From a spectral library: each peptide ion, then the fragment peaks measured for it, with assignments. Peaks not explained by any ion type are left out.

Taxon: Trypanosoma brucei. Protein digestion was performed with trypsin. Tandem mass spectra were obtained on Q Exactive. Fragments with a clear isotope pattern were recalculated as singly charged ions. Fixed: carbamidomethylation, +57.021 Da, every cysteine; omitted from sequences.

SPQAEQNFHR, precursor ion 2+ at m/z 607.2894
101.072 <412> imm. Q
102.055 <264> imm. E
110.072 <999> imm. H
157.097 <235> a2
175.119 <649> y1
185.092 <242> b2
312.177 <105> y2
384.189 <113> b4
513.226 <127> b5
701.342 <232> y5
830.387 <417> y6
901.425 <968> y7
1011.470 <205> y8-H2O
1012.457 <106> y8-NH3
1029.473 <334> y8
1126.537 <243> y9
ID confidence: 99%

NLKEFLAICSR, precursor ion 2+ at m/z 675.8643
102.056 <41> imm. E
120.081 <244> imm. F
175.119 <217> y1
200.140 <466> a2
228.134 <131> b2
240.135 <65> int(KE-H2O)
242.186 <39> int(LK)
258.146 <54> int(KE)
339.203 <50> b3-NH3
387.203 <44> int(KEF-H2O)
405.155 <46> y3-NH3
405.212 <134> int(KEF)
422.181 <84> y3
468.244 <66> b4-NH3
485.274 <122> b4
535.263 <168> y4
606.304 <336> y5
719.387 <283> y6
866.458 <681> y7
995.499 <999> y8
1123.594 <746> y9
ID confidence: 99%